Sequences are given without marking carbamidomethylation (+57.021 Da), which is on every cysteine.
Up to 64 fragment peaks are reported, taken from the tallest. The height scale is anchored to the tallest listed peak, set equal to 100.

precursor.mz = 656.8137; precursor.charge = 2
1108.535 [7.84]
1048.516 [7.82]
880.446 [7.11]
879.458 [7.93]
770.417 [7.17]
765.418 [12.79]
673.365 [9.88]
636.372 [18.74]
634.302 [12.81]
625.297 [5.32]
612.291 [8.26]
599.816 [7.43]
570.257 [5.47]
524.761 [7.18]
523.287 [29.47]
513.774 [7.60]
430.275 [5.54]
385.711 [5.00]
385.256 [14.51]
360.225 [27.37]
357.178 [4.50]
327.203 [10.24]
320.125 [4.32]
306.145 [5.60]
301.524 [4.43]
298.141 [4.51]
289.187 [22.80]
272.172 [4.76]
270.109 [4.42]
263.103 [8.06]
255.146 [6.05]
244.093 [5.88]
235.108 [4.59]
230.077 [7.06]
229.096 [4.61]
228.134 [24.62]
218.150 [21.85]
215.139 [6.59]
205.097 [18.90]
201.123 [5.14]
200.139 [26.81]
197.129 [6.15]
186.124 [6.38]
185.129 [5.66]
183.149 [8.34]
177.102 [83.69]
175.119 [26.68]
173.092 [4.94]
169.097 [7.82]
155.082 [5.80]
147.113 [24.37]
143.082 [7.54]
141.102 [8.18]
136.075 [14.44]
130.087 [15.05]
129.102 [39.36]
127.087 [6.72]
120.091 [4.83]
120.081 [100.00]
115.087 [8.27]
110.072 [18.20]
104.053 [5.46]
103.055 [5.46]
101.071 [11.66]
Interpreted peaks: 147.113 (y1 +K), 218.150 (y2 +A), 289.187 (y3 +A), 360.225 (y4 +A), 523.287 (y5 +Y), 636.372 (y6 +L), 765.418 (y7 +E), 879.458 (y8 +N), 1108.535 (y10 +DN), 205.097 (b2 +GF), 320.125 (b3 +D), 129.102 (y1-H2O), 130.087 (y1-NH3), 200.139 (y2-H2O), 201.123 (y2-NH3), 177.102 (a2), 115.087 (int AA-CO), 143.082 (int AA), 229.096 (int NN), 230.077 (int DN), 235.108 (int YA), 244.093 (int NE), 263.103 (int FD), 306.145 (int YAA), 357.178 (int NEL), 120.081 (immonium F), 136.075 (immonium Y)
Match: GFDNNELYAAAK [0.99]
PTMs: none
Formula: C58H85N15O20
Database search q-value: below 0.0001
Stretches of unproven order: G1-F2

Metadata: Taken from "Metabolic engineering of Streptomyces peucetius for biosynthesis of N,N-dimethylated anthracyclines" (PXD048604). Sample origin: Streptomyces peucetius subsp. caesius. The peptides come from proteins digested with trypsin. Fragmentation was carried out by HCD, with Q Exactive HF as the instrument.